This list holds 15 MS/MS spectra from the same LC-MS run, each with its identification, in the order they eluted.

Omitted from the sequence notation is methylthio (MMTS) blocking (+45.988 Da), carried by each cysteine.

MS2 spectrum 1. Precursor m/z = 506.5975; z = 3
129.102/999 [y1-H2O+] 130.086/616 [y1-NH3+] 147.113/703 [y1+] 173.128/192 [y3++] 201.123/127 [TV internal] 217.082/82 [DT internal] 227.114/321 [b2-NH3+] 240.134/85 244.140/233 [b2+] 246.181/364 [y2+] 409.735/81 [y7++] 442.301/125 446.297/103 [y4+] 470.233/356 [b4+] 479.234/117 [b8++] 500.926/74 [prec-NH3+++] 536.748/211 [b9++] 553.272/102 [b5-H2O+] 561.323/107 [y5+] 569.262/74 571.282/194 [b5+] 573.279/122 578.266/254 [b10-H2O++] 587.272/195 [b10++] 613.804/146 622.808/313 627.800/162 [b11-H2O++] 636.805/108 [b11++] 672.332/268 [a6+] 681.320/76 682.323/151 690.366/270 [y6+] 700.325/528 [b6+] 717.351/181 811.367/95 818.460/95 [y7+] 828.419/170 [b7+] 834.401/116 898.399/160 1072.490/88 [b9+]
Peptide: SRPETEKEDTVVK (99%)
Theoretical neutral mass: 1516.7733 Da
Precursor error: -1.7 ppm
Intensity explained: 81%

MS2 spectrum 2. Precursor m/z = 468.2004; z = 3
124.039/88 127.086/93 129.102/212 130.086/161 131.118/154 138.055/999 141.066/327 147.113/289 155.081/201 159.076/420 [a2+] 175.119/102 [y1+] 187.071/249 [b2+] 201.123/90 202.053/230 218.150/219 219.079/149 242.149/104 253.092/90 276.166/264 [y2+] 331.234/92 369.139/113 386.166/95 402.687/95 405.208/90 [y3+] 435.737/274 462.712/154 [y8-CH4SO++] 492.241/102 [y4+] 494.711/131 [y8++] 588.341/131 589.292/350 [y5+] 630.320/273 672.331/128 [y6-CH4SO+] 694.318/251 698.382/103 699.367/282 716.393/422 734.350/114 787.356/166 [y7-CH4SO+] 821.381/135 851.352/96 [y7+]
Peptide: GEVEHDM(+15.99)PSETR (99%)
Theoretical neutral mass: 1401.5831 Da
Precursor error: -2.6 ppm
Intensity explained: 28%
Taxon: Marchantia polymorpha

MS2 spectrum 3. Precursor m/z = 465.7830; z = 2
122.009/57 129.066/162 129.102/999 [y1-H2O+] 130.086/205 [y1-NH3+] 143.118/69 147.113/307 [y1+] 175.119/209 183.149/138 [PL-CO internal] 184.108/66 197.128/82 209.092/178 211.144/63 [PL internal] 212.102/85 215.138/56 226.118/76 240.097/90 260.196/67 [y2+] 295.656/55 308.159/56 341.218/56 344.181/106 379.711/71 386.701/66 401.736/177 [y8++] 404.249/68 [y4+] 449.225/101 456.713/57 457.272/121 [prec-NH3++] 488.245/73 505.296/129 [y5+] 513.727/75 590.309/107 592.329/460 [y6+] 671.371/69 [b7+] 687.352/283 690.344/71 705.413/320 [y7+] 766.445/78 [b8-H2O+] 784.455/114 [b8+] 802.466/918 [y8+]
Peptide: KPLSTGSLK (99%)
Theoretical neutral mass: 929.5546 Da
Precursor error: -3.4 ppm
Intensity explained: 65%
Taxon: Marchantia polymorpha

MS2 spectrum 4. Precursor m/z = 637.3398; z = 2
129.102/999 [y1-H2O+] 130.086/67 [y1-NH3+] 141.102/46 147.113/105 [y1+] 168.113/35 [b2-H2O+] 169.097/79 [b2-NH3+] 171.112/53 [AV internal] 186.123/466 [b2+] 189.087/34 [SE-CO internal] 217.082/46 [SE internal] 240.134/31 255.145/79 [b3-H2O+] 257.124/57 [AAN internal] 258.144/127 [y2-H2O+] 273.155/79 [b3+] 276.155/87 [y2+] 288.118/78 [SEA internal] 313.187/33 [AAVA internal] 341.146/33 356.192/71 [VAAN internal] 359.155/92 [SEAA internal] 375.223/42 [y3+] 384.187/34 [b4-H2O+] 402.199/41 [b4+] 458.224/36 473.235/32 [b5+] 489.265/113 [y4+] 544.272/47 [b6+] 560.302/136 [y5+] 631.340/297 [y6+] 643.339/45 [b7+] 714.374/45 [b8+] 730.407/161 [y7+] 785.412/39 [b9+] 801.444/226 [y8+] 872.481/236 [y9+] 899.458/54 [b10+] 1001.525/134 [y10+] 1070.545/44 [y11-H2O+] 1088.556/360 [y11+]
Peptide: GKSEAAVAANVEK (99%)
Theoretical neutral mass: 1272.6674 Da
Precursor error: -1.8 ppm
Intensity explained: 97%

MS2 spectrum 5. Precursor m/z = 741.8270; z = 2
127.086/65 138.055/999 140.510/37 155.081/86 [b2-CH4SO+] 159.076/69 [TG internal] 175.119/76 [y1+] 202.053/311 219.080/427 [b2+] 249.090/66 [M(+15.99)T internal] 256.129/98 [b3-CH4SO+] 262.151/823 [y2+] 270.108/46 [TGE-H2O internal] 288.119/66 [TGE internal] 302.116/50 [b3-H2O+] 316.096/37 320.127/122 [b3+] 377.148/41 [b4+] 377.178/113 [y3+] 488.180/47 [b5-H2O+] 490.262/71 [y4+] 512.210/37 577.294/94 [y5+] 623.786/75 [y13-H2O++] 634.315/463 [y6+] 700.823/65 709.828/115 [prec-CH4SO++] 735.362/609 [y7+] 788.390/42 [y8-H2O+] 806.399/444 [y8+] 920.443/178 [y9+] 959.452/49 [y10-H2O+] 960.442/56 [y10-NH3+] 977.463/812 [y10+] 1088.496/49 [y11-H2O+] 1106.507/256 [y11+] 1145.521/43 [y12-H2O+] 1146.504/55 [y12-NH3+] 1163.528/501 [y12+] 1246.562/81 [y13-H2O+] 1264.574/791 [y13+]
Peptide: AM(+15.99)TGEGNATGSLDSR (99%)
Theoretical neutral mass: 1481.6416 Da
Precursor error: -1.5 ppm
Intensity explained: 82%
Taxon: Marchantia polymorpha

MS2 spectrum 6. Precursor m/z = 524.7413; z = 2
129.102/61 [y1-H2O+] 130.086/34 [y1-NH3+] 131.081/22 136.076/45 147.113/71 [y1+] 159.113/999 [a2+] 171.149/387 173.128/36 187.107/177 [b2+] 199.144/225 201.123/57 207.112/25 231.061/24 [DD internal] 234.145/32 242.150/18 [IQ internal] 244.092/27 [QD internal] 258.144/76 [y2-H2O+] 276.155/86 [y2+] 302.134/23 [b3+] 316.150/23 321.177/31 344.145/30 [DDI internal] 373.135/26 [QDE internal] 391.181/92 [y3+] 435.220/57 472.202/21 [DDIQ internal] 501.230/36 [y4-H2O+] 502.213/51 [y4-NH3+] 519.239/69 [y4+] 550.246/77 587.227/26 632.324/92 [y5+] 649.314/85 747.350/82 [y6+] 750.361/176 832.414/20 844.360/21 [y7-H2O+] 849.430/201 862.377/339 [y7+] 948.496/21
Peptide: SVDDIQDEK (99%)
Theoretical neutral mass: 1047.4720 Da
Precursor error: -3.8 ppm
Intensity explained: 61%
Apparently also in the isolation window: VVVTVDNSSK (2+, m/z 524.28): b2+ 199.144, y2+ 234.145, y3+ 321.177, y4+ 435.220, y5+ 550.246, y6+ 649.314, y7+ 750.361, y8+ 849.430, y9+ 948.496

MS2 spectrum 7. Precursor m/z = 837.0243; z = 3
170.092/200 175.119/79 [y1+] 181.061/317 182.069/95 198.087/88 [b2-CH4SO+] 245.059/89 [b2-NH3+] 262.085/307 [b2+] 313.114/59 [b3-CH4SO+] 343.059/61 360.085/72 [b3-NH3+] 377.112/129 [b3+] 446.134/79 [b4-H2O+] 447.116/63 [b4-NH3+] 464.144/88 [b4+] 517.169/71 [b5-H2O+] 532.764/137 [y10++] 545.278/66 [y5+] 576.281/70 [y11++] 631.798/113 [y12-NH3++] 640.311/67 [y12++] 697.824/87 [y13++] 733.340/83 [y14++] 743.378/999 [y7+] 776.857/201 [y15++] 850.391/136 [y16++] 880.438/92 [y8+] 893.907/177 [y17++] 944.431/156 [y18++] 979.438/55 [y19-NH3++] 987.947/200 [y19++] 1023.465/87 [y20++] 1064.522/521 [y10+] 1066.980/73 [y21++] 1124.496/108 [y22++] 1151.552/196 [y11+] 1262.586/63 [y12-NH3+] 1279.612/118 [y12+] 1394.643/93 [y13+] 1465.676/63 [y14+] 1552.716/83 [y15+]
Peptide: NM(+15.99)DSASTSFSADQSPSHPTGNQAR (99%)
Theoretical neutral mass: 2508.0572 Da
Precursor error: -2.4 ppm
Intensity explained: 88%

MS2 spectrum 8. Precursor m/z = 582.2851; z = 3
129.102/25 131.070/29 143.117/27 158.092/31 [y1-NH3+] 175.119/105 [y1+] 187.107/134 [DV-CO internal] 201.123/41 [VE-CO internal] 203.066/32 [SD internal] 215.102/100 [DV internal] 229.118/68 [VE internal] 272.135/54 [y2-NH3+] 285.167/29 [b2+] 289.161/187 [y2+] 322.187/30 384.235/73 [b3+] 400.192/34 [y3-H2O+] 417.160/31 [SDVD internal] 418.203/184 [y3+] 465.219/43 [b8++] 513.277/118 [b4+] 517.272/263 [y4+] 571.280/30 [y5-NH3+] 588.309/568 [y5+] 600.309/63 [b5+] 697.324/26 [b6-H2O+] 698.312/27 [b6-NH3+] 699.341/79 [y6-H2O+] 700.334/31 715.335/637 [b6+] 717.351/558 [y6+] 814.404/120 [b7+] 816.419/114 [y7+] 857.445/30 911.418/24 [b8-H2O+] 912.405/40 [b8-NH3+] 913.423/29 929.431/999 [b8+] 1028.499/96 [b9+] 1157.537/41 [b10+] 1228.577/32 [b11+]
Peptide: RQVESDVDVEAVENR (99%)
Theoretical neutral mass: 1743.8388 Da
Precursor error: -3.0 ppm
Intensity explained: 96%
Taxon: Marchantia polymorpha

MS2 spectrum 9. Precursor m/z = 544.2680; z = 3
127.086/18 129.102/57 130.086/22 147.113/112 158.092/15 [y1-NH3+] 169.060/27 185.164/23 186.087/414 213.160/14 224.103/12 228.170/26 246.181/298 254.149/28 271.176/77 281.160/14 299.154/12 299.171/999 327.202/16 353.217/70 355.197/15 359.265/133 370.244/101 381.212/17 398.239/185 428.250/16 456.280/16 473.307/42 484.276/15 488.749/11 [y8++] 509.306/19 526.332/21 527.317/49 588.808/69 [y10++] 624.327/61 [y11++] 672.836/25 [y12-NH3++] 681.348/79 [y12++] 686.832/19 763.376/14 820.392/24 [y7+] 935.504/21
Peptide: DGPNASLRPQSEGFR (90%)
Theoretical neutral mass: 1629.7859 Da
Precursor error: -2.3 ppm
Intensity explained: 9%
Taxon: Marchantia polymorpha

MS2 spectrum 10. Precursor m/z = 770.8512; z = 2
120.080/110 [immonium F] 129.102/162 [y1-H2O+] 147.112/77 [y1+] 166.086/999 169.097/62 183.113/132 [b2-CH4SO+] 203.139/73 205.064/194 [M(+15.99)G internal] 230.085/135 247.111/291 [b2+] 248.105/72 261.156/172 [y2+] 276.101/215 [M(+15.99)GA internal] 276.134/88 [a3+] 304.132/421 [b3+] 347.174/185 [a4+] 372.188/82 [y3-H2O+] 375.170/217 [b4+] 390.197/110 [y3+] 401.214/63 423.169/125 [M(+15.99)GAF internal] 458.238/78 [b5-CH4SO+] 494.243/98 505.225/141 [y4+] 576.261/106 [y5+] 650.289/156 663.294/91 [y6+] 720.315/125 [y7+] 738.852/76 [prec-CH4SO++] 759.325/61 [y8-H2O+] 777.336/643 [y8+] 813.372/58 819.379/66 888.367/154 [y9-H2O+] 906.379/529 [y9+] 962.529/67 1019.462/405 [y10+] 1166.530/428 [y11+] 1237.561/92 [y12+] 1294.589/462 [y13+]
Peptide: VM(+15.99)GAFLEGGSADENK (99%)
Theoretical neutral mass: 1539.6875 Da
Precursor error: +0.2 ppm
Intensity explained: 76%

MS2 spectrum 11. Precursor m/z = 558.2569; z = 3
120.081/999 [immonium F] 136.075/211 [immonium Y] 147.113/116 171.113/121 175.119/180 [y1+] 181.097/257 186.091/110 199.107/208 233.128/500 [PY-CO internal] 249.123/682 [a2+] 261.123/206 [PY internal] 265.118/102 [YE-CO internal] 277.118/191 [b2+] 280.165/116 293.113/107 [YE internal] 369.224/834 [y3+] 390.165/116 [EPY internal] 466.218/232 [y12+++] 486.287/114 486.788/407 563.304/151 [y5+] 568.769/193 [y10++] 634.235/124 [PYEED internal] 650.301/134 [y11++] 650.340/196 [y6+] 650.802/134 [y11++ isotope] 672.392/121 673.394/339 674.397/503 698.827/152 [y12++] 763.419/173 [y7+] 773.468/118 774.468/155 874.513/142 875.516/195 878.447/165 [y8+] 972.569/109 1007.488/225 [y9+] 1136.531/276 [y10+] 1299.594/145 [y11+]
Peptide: FEPYEEDLSGHPPR (99%)
Theoretical neutral mass: 1671.7529 Da
Precursor error: -2.4 ppm
Intensity explained: 67%

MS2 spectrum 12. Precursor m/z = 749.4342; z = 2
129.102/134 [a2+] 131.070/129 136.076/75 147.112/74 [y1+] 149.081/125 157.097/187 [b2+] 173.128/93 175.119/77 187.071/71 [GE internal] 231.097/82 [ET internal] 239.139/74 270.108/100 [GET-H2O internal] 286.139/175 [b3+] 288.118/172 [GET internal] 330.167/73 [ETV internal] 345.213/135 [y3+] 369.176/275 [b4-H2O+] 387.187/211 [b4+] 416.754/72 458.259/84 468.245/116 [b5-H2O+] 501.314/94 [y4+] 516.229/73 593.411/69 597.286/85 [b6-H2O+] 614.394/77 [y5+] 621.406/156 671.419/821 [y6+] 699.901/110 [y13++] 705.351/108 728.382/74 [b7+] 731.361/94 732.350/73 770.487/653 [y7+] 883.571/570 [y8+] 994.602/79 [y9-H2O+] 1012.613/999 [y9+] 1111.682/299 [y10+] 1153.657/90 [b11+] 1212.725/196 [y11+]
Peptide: VGETVELVGLRPTK (99%)
Theoretical neutral mass: 1496.8562 Da
Precursor error: -1.6 ppm
Intensity explained: 82%

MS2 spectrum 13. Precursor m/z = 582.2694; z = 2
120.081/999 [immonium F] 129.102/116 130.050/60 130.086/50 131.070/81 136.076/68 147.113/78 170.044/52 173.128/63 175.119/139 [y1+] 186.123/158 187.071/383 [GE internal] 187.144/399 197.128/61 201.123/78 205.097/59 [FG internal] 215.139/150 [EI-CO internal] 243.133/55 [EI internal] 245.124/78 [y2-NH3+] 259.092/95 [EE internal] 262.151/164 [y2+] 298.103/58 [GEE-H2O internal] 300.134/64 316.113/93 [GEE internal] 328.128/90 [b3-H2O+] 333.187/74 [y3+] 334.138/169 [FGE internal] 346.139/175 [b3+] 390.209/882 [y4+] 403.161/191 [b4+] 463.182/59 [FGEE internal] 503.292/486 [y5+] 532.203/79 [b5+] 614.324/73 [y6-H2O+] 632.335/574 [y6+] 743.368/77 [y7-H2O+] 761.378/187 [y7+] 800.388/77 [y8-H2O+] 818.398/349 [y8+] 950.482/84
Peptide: (-17.03)-QSFGEEIGASR (99%)
Theoretical neutral mass: 1162.5255 Da
Precursor error: -1.0 ppm
Intensity explained: 80%
Taxon: Marchantia polymorpha

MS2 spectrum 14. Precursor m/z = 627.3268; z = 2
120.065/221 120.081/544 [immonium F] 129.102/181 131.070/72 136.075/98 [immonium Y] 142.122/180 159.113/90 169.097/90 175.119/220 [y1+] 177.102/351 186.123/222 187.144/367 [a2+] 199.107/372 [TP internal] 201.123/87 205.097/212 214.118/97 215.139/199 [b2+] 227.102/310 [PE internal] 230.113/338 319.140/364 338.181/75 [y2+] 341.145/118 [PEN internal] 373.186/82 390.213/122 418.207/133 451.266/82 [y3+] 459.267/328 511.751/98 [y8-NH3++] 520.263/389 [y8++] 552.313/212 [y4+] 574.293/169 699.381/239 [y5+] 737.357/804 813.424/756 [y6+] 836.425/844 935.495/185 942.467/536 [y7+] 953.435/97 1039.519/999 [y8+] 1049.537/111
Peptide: ITPENFTLYR (99%)
Theoretical neutral mass: 1252.6452 Da
Precursor error: -4.9 ppm
Intensity explained: 51%

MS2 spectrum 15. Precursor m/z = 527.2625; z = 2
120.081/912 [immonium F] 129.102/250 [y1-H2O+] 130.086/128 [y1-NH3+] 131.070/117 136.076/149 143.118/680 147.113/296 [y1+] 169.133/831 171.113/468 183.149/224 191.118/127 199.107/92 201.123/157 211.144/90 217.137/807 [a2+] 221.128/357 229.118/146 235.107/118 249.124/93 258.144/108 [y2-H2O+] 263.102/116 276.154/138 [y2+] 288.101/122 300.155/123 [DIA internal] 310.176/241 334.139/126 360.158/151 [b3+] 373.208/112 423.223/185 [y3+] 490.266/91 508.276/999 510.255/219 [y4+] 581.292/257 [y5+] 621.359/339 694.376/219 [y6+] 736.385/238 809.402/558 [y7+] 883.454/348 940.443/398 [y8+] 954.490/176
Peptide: IMDIASFEK (90%)
Theoretical neutral mass: 1052.5212 Da
Precursor error: -10.2 ppm
Intensity explained: 42%
Taxon: Marchantia polymorpha
Apparently also in the isolation window: VAFDIPTYK (2+, m/z 527.28): b2+ 171.113, y2+ 310.176, y4+ 508.276, y5+ 621.359, y6+ 736.385, y7+ 883.454, y8+ 954.490

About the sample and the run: Organism of origin: Marchantia polymorpha. Proteins were cut into peptides with trypsin. Spectra from Orbitrap Exploris 480, fragmentation method HCD.